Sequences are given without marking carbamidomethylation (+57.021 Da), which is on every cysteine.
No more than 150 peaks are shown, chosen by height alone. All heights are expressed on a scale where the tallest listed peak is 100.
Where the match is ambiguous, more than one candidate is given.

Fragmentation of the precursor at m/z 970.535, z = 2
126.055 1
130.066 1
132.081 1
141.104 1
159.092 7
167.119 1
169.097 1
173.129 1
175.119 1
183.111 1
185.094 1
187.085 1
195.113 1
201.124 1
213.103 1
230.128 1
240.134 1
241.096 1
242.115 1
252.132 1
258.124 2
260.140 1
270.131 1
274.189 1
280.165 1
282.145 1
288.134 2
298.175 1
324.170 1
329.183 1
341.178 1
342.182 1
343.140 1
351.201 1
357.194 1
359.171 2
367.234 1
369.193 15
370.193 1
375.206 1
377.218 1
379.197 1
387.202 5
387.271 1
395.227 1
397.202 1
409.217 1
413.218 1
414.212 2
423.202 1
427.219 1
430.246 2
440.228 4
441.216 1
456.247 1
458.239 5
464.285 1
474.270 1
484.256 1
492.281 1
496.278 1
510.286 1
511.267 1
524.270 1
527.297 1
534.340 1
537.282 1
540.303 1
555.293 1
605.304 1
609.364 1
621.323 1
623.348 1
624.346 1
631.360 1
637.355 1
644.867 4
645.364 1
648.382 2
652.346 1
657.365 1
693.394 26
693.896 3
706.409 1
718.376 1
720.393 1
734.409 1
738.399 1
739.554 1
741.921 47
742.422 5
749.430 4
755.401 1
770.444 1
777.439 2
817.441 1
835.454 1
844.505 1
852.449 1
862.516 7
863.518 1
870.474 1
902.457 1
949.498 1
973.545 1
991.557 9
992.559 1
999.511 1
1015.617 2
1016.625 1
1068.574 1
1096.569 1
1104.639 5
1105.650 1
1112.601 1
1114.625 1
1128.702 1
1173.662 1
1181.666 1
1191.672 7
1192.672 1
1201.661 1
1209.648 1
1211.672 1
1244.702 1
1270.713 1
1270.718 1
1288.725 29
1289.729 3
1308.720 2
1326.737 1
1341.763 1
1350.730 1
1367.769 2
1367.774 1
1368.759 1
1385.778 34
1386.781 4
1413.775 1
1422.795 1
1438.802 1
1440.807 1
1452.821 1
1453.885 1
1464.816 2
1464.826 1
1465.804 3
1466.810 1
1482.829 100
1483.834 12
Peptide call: VTWAPPPSIELTNFLVR
P(correct): 99%
Could also be: none close
Modified residues: none
Formula: C92H142N22O24
Monoisotopic mass: 1939.0567 Da
Explained intensity: 90%
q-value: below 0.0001
Annotation: 159.092 -> imm W | 167.119 -> int. PP-CO | 169.097 -> int. AP | 173.129 -> a2 | 175.119 -> y1 | 183.111 -> b2-H2O | 185.094 -> int. PS | 195.113 -> int. PP | 201.124 -> b2 | 230.128 -> int. WA-CO | 258.124 -> int. WA | 260.140 -> int. TW-CO | 274.189 -> y2 | 280.165 -> int. PSI-H2O | 282.145 -> int. PPS | 288.134 -> int. TW | 298.175 -> int. PSI | 329.183 -> int. LTN | 359.171 -> int. TWA | 369.193 -> b3-H2O | 370.193 -> b3-H2O iso1 | 379.197 -> int. PPPS | 387.202 -> b3 | 387.271 -> y3 | 395.227 -> int. PPSI | 427.219 -> int. PSIE | 430.246 -> a4 | 440.228 -> b4-H2O | 458.239 -> b4 | 474.270 -> int. NFLV | 492.281 -> int. PPPSI | 496.278 -> y8 2+ | 524.270 -> int. PPSIE | 527.297 -> a5 | 534.340 -> y4 | 537.282 -> b5-H2O | 540.303 -> int. PSIEL | 555.293 -> b5 | 621.323 -> int. PPPSIE | 624.346 -> a6 | 631.360 -> y5-NH3 | 637.355 -> int. PPSIEL | 644.867 -> y11 2+ | 645.364 -> y11 2+ iso1 | 648.382 -> y5 | 652.346 -> b6 | 693.394 -> y12 2+ | 693.896 -> y12 2+ iso1 | 741.921 -> y13 2+ | 742.422 -> y13 2+ iso1 | 749.430 -> y6 | 777.439 -> y14 2+ | 844.505 -> y7-H2O | 862.516 -> y7 | 863.518 -> y7 iso1 | 870.474 -> y15 2+ | 973.545 -> y8-H2O | 991.557 -> y8 | 992.559 -> y8 iso1 | 1104.639 -> y9 | 1105.650 -> y9 iso1 | 1173.662 -> y10-H2O | 1191.672 -> y10 | 1192.672 -> y10 iso1 | 1270.713 -> y11-H2O | 1288.725 -> y11 | 1289.729 -> y11 iso1 | 1367.769 -> y12-H2O | 1385.778 -> y12 | 1386.781 -> y12 iso1 | 1464.816 -> y13-H2O | 1465.804 -> y13-NH3 | 1466.810 -> y13-NH3 iso1 | 1482.829 -> y13 | 1483.834 -> y13 iso1

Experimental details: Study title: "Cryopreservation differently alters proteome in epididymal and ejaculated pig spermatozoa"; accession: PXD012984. Taxon: Sus scrofa domesticus. Conditions of this sample: material: spermatozoa. The peptides come from proteins digested with trypsin. MS/MS acquired on TripleTOF 5600.